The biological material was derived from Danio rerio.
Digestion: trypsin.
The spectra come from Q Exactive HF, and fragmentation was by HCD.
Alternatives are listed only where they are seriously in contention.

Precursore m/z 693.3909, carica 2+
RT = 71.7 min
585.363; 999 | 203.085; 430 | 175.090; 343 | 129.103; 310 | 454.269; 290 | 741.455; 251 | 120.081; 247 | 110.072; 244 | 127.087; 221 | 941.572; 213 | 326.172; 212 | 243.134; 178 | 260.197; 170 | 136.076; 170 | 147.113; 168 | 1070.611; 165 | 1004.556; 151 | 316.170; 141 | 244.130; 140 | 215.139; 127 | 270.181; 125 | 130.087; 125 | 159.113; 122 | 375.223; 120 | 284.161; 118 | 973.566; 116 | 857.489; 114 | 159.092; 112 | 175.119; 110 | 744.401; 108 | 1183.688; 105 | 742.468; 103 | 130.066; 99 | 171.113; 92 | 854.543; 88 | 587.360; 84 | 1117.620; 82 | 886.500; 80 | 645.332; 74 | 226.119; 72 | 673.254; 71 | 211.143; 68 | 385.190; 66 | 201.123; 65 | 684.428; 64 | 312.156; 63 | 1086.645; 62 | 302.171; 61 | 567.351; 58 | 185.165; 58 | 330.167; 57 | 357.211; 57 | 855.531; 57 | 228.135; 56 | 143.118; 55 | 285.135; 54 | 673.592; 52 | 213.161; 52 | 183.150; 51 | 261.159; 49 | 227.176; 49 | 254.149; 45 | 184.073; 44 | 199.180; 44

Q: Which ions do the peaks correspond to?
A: 175.090 [a2], 203.085 [b2], 254.149 [internal GVP], 260.197 [y2], 270.181 [internal IGV], 312.156 [internal LES-H2O], 316.170 [b3], 326.172 [internal PLD], 330.167 [internal LES], 357.211 [y3-H2O], 375.223 [y3], 454.269 [internal PLDK], 567.351 [y5-H2O], 585.363 [y5], 645.332 [b6], 684.428 [y6], 741.455 [y7], 854.543 [y8], 941.572 [y9], 1070.611 [y10], 1183.688 [y11]

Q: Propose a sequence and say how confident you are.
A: AMLESIGVPLDKL - confident

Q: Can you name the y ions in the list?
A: y2, y3, y5, y6, y7, y8, y9, y10 and y11.

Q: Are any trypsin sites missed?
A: Number missed: 1, directly after K12.

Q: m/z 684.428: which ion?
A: mz=684.428; ion=y6; description=the last 6 residues (VPLDKL), charge 1+

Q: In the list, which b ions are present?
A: b2, b3 and b6.